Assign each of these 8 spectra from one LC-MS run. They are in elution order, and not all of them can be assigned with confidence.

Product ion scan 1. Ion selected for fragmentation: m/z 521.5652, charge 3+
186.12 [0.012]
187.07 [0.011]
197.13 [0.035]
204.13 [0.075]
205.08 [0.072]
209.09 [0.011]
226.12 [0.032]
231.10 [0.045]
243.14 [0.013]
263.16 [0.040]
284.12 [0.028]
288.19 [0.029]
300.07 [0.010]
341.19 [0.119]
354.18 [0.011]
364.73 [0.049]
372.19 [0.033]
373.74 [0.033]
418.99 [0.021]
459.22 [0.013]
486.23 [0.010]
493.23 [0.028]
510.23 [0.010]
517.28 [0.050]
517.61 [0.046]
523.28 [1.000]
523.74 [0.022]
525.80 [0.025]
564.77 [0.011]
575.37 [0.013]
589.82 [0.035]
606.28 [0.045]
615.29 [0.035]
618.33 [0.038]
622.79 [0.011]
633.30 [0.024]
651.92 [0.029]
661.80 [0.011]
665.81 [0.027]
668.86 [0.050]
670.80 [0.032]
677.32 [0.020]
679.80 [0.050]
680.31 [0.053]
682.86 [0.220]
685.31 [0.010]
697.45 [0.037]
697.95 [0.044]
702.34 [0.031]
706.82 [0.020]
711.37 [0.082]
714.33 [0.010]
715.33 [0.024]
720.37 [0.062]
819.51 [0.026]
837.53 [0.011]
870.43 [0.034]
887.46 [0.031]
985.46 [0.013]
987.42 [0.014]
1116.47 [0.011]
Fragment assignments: 187.07: y2-H2O, 205.08: y2, 226.12: b2-NH3, 243.14: b2, 354.18: b3-H2O, 372.19: b3, 459.22: b4, 493.23: b9²⁺, 606.28: b11-H2O²⁺, 615.29: b11²⁺, 670.80: b12-H2O²⁺, 679.80: b12²⁺, 680.31: b12²⁺ M+1, 685.31: b6-NH3, 702.34: b6, 706.82: b13-NH3²⁺, 715.33: b13²⁺, 870.43: b8, 985.46: b9
Matches: {"NKESKDPADE(me)TEAD": "85%", "other": "15%"}
Elemental formula: C62H99N17O30
Backbone bonds with an ion: 9 of 13

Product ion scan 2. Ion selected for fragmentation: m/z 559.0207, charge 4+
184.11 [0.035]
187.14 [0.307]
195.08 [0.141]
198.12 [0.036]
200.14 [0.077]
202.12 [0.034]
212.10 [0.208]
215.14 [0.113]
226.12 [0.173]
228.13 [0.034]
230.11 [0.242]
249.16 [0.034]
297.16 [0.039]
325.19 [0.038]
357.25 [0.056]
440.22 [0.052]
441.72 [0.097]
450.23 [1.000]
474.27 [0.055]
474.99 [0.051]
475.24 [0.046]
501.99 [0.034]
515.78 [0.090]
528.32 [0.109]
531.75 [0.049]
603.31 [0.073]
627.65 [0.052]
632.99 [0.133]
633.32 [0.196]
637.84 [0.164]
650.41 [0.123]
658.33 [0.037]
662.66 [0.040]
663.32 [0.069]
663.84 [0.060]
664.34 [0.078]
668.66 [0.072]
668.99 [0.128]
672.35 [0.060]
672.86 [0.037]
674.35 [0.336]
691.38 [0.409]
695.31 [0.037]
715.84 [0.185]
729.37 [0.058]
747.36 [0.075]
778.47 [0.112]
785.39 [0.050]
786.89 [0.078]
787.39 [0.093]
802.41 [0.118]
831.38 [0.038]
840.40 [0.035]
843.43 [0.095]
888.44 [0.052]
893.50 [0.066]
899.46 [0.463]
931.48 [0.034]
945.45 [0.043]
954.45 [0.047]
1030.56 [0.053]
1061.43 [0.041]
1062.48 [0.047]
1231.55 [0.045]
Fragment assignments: 200.14: y3-NH3²⁺, 202.12: a2, 212.10: b2-H2O, 230.11: b2, 515.78: y8²⁺, 637.84: y10²⁺, 650.41: y5, 668.66: y16³⁺, 668.99: y16³⁺ M+1, 778.47: y6, 893.50: y7, 1030.56: y8
Matches: {"TQP(ox)NLDNC(cam)PFHDQPHLKR": "30%", "other": "70%"}

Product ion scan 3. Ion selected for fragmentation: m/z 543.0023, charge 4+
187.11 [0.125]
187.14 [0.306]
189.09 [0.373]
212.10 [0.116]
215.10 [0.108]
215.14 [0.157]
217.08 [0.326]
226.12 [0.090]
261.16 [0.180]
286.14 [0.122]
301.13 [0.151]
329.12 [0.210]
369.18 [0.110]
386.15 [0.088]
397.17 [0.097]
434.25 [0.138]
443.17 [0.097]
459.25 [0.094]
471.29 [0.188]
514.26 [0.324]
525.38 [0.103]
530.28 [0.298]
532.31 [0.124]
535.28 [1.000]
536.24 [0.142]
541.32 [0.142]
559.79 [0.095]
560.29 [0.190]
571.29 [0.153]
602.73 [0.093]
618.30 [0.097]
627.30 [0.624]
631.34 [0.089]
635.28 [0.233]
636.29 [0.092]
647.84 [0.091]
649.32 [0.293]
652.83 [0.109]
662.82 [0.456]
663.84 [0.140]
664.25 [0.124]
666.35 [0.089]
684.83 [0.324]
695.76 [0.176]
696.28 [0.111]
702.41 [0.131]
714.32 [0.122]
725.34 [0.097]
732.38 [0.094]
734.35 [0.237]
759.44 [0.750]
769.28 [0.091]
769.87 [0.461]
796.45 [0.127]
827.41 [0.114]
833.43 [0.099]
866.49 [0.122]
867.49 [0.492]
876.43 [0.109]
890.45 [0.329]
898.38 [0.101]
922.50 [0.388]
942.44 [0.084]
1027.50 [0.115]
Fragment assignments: 189.09: a2, 217.08: b2, 286.14: internal DGL, 459.25: y3, 514.26: y9²⁺, 560.29: y4, 618.30: y11-H2O²⁺, 627.30: y11²⁺, 631.34: y5, 662.82: y12²⁺, 725.34: y13-H2O²⁺, 732.38: y6, 734.35: y13²⁺, 769.87: y14²⁺, 833.43: y7, 890.45: y8, 898.38: b9-H2O, 1027.50: y9
Matches: {"SEEDGLAE(me)APEHGTTATFHR": "90%"}
Elemental formula: C91H137N27O35
Backbone bonds with an ion: 12 of 19

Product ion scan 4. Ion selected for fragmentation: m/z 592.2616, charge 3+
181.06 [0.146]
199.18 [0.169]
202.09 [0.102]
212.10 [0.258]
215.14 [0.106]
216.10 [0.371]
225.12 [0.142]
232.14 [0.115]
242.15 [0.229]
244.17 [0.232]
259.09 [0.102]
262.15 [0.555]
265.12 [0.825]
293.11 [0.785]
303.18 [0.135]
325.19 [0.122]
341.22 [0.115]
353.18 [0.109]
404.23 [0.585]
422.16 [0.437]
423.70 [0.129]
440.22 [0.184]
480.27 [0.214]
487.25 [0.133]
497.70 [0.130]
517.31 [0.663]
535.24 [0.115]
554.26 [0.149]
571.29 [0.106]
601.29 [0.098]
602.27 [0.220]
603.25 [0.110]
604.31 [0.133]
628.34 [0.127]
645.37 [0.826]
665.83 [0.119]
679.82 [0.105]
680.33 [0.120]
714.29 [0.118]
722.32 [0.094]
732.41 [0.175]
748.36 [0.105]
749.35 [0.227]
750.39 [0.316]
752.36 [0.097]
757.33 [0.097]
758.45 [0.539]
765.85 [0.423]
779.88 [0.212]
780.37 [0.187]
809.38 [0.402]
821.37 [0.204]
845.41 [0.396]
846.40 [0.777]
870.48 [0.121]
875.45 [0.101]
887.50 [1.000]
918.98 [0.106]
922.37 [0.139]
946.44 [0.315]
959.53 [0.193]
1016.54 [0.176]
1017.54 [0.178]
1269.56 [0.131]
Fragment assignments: 216.10: b2, 244.17: y2, 423.70: y7²⁺, 487.25: y4, 602.27: y5, 749.35: y6, 846.40: y7
Matches: {"SQPNLDNC(cam)PFN(deam)DQPK": "80%", "other": "20%"}

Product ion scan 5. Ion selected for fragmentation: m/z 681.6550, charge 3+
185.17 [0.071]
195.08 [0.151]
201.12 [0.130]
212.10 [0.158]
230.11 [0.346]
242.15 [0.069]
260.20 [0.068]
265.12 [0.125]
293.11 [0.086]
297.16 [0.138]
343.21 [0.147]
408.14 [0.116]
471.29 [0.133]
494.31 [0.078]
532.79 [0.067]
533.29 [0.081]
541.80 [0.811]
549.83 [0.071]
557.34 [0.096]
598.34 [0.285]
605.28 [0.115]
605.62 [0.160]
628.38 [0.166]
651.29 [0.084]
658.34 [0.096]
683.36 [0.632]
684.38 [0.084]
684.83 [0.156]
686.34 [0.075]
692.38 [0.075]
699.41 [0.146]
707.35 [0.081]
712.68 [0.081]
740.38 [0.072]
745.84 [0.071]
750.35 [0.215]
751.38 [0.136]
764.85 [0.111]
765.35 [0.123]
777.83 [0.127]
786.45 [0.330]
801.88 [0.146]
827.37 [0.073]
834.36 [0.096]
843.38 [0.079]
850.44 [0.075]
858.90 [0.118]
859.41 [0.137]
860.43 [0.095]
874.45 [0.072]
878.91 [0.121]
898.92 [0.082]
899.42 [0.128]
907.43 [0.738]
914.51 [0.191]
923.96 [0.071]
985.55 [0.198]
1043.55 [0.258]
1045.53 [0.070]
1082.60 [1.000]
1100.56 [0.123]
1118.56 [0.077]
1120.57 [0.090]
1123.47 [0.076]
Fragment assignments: no assignments
Matches: no peptide assigned

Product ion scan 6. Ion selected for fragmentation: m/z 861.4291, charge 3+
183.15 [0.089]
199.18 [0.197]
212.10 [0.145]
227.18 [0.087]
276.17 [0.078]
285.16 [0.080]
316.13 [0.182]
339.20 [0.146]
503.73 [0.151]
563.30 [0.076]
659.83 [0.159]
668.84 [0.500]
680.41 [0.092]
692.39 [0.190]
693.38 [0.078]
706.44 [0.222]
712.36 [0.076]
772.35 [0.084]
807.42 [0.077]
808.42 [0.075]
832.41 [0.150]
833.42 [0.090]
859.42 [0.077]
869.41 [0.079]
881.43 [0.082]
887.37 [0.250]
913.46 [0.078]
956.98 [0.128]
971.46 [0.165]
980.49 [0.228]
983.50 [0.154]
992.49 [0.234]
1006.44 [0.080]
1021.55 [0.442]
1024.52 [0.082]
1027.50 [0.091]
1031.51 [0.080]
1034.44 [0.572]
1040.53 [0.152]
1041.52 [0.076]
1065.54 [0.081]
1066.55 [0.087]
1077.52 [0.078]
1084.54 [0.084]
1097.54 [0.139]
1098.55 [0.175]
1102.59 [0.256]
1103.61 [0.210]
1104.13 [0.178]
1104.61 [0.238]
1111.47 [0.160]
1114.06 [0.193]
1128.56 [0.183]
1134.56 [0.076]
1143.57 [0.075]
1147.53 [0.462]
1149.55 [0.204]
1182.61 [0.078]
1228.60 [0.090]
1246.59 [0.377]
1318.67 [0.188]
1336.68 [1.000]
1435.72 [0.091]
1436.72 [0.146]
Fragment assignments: 316.13: internal PW(diox), 659.83: y11-H2O²⁺, 668.84: y11²⁺, 692.39: y6, 772.35: b6, 887.37: b7, 1021.55: y9, 1034.44: b8, 1084.54: y18-NH3²⁺, 1147.53: b9, 1228.60: b10-H2O, 1246.59: b10, 1318.67: y11-H2O, 1336.68: y11, 1435.72: y12, 1436.72: y12 M+1
Matches: {"M(ox)HITLC(cam)DFIVPW(diox)DTLSTTQKK": "40%", "other": "60%"}

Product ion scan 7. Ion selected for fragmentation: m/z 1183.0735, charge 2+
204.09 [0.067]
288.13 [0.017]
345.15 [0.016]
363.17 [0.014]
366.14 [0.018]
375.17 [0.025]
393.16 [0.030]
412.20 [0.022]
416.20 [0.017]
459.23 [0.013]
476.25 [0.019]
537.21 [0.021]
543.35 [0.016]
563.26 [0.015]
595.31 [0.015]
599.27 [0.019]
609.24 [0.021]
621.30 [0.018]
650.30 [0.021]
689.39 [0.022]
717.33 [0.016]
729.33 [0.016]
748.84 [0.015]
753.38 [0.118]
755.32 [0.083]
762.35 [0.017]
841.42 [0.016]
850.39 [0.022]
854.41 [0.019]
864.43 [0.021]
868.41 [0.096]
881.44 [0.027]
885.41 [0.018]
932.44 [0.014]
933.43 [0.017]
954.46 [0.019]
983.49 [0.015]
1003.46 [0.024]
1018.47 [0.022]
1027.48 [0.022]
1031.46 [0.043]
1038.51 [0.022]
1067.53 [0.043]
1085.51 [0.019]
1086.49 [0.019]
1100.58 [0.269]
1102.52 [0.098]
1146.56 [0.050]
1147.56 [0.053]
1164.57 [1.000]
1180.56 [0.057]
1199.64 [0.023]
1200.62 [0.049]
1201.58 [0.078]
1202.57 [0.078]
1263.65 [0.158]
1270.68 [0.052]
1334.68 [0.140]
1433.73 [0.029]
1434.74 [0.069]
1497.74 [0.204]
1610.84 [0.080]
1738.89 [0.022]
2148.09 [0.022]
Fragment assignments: 363.17: internal SFQ, 393.16: b3, 412.20: internal PWQ, 476.25: internal SFQI, 537.21: internal C(pam)SFQ, 595.31: y5, 609.24: b5-H2O, 689.39: y7-CH4SO, 753.38: y7, 755.32: b6, 850.39: b7-H2O, 864.43: y8-NH3, 868.41: b7, 881.44: y8, 1031.46: b8, 1067.53: y9, 1100.58: y10-CH4SO, 1102.52: b9, 1146.56: y10-H2O, 1147.56: y19²⁺, 1164.57: y10, 1199.64: y11-CH4SO, 1201.58: b10, 1202.57: b10 M+1, 1263.65: y11, 1270.68: y12-CH4SO, 1334.68: y12, 1497.74: y13, 1610.84: y14, 1738.89: y15
Matches: {"AFC(pam)SFQIYAVPWQGTM(ox)TLSK": "60%", "other": "40%"}

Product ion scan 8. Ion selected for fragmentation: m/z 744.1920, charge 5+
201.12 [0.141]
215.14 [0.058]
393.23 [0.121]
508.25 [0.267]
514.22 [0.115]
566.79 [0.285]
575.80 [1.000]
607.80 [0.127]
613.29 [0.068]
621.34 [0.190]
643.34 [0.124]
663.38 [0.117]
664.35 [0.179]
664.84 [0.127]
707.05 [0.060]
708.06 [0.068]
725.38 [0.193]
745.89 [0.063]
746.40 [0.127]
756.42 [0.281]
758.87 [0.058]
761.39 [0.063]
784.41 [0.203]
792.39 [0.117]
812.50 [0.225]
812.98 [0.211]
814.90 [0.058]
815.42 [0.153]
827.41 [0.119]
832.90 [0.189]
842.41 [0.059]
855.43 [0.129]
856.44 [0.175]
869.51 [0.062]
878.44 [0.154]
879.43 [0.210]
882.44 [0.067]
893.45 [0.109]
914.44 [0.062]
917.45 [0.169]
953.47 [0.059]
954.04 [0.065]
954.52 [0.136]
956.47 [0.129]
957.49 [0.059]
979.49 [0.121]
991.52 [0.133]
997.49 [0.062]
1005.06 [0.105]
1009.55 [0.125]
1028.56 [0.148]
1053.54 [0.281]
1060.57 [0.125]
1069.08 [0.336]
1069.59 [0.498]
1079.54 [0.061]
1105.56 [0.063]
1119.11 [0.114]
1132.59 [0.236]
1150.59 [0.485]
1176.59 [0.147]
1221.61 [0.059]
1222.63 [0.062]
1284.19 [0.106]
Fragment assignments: 201.12: internal SL, 215.14: internal TL, 393.23: y3, 508.25: y4, 514.22: internal PADTE, 566.79: y10-H2O²⁺, 575.80: y10²⁺, 613.29: internal PADTEV, 621.34: y5, 643.34: b6, 663.38: b13²⁺, 756.42: b7, 784.41: y6, 855.43: y7, 856.44: y7 M+1, 869.51: b8, 954.04: b19²⁺, 954.52: b28³⁺, 956.47: y8, 1009.55: b10-H2O, 1053.54: y9, 1060.57: b21-NH3²⁺, 1069.08: b21²⁺, 1132.59: y10-H2O, 1150.59: y10, 1221.61: y11, 1222.63: y23-H2O²⁺
Matches: {"KQSLGELIGTLNAAKVPADTEVVC(cam)APPTAYIDFAR selected as M+1": "30%", "KQSLGELIGTLN(deam)AAKVPADTEVVC(cam)APPTAYIDFAR": "25%", "other": "45%"}
Deamidation and a 13C precursor both add about 1 Da.

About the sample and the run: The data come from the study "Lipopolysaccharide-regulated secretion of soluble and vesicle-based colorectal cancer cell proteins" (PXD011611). Sample organism: Homo sapiens. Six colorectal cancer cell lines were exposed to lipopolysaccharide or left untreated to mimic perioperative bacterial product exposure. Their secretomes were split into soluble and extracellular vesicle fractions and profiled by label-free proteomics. Conditioned medium collected after 18 h ± LPS, concentrated, ultracentrifuged into EV pellet and soluble fraction; SDS-PAGE, lanes cut in 3 slices, in-gel trypsin digestion; nanoLC C18 60 min gradient, Q Exactive top-10 HCD DDA. The sample: health: colorectal cancer. Digestion enzyme: trypsin. Spectra from Q Exactive, fragmentation method HCD.